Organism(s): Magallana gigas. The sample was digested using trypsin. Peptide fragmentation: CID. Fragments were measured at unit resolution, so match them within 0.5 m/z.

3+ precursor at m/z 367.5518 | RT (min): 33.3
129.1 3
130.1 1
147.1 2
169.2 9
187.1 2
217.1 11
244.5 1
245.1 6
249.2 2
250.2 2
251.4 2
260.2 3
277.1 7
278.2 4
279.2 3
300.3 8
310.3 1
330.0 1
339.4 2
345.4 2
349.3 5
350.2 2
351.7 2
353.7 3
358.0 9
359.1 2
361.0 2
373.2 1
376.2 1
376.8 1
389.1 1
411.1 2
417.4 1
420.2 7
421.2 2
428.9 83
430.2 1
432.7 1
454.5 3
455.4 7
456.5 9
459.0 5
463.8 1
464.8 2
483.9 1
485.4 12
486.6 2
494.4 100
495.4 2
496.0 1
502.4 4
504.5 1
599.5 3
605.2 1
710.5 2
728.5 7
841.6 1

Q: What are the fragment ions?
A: 129.1 y1-H2O, 147.1 y1, 217.1 a2, 245.1 b2, 260.2 y2, 345.4 a3, 428.9 y7++, 485.4 y4-NH3 or y8-H2O++, 494.4 y8++

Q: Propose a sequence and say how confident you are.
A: IMKEPELLK
Match probability: 99%

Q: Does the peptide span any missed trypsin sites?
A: Yes, 1; the enzyme did not cut after K3.

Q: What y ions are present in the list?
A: y1, y2, y7 and y8.

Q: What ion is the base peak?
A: At m/z 494.4: y8++, corresponding to the last 8 residues (MKEPELLK), charge 2+.

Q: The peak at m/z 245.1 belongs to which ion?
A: At m/z 245.1: b2, corresponding to the first 2 residues (IM), charge 1+.